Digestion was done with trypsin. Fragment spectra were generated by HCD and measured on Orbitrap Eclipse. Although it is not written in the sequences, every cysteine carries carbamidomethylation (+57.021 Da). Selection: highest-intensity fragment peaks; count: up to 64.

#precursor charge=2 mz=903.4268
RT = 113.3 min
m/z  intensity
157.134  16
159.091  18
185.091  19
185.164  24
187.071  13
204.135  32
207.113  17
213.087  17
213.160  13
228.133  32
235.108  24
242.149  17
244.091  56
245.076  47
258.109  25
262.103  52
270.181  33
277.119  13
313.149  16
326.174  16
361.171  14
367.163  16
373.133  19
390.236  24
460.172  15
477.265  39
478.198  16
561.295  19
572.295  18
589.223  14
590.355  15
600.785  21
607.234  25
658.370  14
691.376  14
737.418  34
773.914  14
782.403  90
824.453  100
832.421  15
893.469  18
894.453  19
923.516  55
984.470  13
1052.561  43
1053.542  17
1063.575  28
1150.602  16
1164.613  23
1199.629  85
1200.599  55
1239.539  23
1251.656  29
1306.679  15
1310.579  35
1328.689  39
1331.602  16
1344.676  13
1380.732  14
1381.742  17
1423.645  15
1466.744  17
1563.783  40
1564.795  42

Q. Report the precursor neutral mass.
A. 1804.839 Da, found by subtracting 1.00728 from the m/z and multiplying the difference by 2.

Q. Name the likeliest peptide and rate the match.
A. FSDQEFEVSFLSSVGK
Posterior probability: 0.99

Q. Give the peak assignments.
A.
- y2, 204.14
- a2, 207.11
- b2, 235.11
- y4, 390.24
- int. SDQE, 460.17
- y5, 477.27
- b4, 478.20
- b5-H2O, 589.22
- y6, 590.36
- b5, 607.23
- y7, 737.42
- y8, 824.45
- y9, 923.52
- y10, 1052.56
- y11, 1199.63
- y12, 1328.69
Looks chimeric with: AAVPSGASTGIYEALELR (2+), giving b3 242.15, y7 893.47, y9 1063.58, y11 1251.66, y14 1466.74